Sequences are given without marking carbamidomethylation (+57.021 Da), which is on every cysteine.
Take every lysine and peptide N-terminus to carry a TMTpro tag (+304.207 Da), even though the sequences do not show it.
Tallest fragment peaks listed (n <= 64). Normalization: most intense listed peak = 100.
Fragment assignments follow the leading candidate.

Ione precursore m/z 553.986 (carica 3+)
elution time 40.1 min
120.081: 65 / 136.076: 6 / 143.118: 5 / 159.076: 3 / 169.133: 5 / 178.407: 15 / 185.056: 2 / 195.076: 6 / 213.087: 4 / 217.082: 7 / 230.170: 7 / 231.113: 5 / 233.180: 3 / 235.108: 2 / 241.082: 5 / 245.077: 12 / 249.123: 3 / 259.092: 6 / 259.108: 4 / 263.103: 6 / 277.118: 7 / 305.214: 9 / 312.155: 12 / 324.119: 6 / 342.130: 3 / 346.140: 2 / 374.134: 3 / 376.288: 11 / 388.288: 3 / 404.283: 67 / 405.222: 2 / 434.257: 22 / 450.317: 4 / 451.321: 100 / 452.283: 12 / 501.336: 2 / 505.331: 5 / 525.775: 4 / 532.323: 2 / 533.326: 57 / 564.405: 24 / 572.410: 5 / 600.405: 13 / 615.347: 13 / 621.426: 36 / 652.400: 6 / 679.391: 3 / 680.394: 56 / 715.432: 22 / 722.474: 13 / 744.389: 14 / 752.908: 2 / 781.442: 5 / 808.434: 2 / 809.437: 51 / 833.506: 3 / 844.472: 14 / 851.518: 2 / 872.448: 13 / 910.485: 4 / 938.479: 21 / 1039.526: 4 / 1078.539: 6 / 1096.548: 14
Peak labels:
451.321 y(1) +K
564.405 y(2) +I
621.426 y(3) +G
722.474 y(4) +T
851.518 y(5) +E
434.257 b(1) +E
533.326 b(2) +V
680.394 b(3) +F
809.437 b(4) +E
938.479 b(5) +E
1039.526 b(6) +T
1096.548 b(7) +G
833.506 y(5)-H2O
1078.539 b(7)-H2O
505.331 a(2)
652.400 a(3)
781.442 a(4)
910.485 a(5)
159.076 int(TG)
241.082 int(EE-H2O)
249.123 int(FE-CO)
259.092 int(EE)
259.108 int(FE-H2O)
277.118 int(FE)
120.081 imm. F
305.214 intact tag
Candidate peptides: {"EVFEETGIK": 0.99}
Elemental formula: C63[13C]14H124N12[15N]4O23
Calculated monoisotopic mass: 1658.9376 Da
Share of listed intensity explained: 62%
From protein: Nucleoside diphosphate-linked moiety X motif 6 (NUDT6, P53370)
Protein positions: 191-199
Taxon: Homo sapiens
Observed mass: 1658.936 Da

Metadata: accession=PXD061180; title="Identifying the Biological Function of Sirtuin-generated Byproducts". The origin of the sample is Homo sapiens. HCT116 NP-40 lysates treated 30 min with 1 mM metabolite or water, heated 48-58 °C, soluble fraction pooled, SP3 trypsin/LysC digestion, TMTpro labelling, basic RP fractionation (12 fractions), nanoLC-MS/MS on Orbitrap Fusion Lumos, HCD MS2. Experimental condition: strain: HCT116; material: cell lysate; extract: soluble fraction after 48-58 °C heat gradient; multiplexed treatments: water control, O-acetyl-ADP-ribose, ADP-ribose, nicotinamide, NAD, AMP (1 mM each). The digesting enzyme was trypsin. Which instrument and fragmentation? Orbitrap Fusion Lumos and HCD.